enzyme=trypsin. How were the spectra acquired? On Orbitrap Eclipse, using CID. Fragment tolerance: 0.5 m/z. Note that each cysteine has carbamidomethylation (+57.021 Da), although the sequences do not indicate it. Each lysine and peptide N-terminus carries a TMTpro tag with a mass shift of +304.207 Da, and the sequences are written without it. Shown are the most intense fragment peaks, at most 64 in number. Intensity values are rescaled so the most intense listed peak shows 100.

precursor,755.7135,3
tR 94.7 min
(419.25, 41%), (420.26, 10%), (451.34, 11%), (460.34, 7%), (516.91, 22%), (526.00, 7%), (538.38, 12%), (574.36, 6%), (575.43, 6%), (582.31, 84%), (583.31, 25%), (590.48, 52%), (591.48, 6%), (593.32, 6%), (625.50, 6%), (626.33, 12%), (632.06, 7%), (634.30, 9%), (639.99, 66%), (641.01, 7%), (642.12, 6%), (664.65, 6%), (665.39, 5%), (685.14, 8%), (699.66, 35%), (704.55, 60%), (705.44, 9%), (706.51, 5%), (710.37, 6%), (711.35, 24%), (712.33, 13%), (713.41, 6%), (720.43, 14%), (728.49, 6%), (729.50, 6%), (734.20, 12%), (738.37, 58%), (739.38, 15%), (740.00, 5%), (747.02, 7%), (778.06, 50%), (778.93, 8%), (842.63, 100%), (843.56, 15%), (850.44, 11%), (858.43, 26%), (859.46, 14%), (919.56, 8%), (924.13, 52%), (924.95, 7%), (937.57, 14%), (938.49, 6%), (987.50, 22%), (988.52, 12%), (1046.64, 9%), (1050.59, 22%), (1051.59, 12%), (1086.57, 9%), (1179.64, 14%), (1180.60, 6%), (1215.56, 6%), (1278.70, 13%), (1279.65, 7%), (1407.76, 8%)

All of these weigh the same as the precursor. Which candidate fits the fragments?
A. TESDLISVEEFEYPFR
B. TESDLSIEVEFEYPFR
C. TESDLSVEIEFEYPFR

Which one? B, TESDLSIEVEFEYPFR.

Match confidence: confident, 99%
Annotation:
842.63 → b12 2+
582.31 → y4
639.99 → b9 2+
704.55 → b10 2+
590.48 → b8 2+
924.13 → b13 2+
778.06 → b11 2+
419.25 → y3
858.43 → y6
583.31 → y4 M+1
711.35 → y5
987.50 → y7
1050.59 → b7
937.57 → b6
859.46 → y6 M+1
1179.64 → b8
1278.70 → b9
712.33 → y5 M+1
988.52 → y7 M+1
1051.59 → b7 M+1
850.44 → b5
420.26 → y3 M+1
1086.57 → y8
1407.76 → b10
919.56 → b6-H2O
1279.65 → b9 M+1
938.49 → b6 M+1
1215.56 → y9
1180.60 → b8 M+1